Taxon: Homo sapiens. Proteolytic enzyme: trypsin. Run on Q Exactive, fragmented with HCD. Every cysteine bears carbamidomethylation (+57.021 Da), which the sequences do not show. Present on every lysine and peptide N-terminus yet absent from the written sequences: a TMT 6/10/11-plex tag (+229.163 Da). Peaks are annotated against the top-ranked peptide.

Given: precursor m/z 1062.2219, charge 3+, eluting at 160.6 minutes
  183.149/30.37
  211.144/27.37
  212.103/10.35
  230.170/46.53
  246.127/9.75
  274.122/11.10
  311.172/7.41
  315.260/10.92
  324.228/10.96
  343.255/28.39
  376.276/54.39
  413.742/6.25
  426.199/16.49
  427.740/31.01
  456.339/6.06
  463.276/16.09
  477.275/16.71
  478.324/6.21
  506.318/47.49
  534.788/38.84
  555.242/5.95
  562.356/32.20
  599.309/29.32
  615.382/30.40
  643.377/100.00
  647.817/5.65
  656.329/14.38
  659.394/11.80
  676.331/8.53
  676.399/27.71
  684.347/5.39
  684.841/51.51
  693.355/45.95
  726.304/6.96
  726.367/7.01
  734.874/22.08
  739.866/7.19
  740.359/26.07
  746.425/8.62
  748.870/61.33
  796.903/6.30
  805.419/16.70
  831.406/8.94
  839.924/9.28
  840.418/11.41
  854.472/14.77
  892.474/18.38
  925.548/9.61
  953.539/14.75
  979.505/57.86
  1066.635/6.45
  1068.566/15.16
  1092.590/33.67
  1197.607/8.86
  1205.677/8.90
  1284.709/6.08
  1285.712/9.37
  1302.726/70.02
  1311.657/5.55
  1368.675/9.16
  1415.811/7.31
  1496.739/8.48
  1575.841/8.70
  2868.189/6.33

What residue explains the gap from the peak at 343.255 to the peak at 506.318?
Between the peaks lies a gap of 163.063, matching tyrosine (Y), for which the residue mass is 163.063.

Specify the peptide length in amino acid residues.
23 residues.

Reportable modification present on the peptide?
No, none to report.

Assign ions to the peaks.
* 376.276 = y1
* 562.356 = y2
* 676.399 = y3
* 892.474 = y5
* 979.505 = y6
* 1092.590 = y7
* 1205.677 = y8
* 1302.726 = y9
* 1415.811 = y10
* 1575.841 = y11
* 343.255 = b1
* 506.318 = b2
* 643.377 = b3
* 854.472 = b5
* 427.740 = b5^2
* 953.539 = b6
* 477.275 = b6^2
* 1068.566 = b7
* 534.788 = b7^2
* 1197.607 = b8
* 599.309 = b8^2
* 1311.657 = b9
* 656.329 = b9^2
* 1368.675 = b10
* 684.841 = b10^2
* 1496.739 = b11
* 748.870 = b11^2
* 805.419 = b12^2
* 1284.709 = y9-H2O
* 647.817 = b9-NH3^2
* 676.331 = b10-NH3^2
* 739.866 = b11-H2O^2
* 740.359 = b11-NH3^2
* 796.903 = b12-NH3^2
* 315.260 = a1
* 478.324 = a2
* 615.382 = a3
* 925.548 = a6
* 183.149 = internal LP-CO
* 211.144 = internal LP
* 212.103 = internal PN
* 246.127 = internal IC-CO
* 274.122 = internal IC
* 311.172 = internal PNV
* 324.228 = internal LPI
* 426.199 = internal PNVD
* 555.242 = internal PNVDE
* 230.170 = tag ion
* 1285.712 = y9-H2O isotope

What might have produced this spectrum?
IYHPNVDENGQICLPIISSENWK
P(correct): 99%

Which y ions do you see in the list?
y1, y2, y3, y5, y6, y7, y8, y9, y10 and y11.

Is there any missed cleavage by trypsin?
Zero missed sites.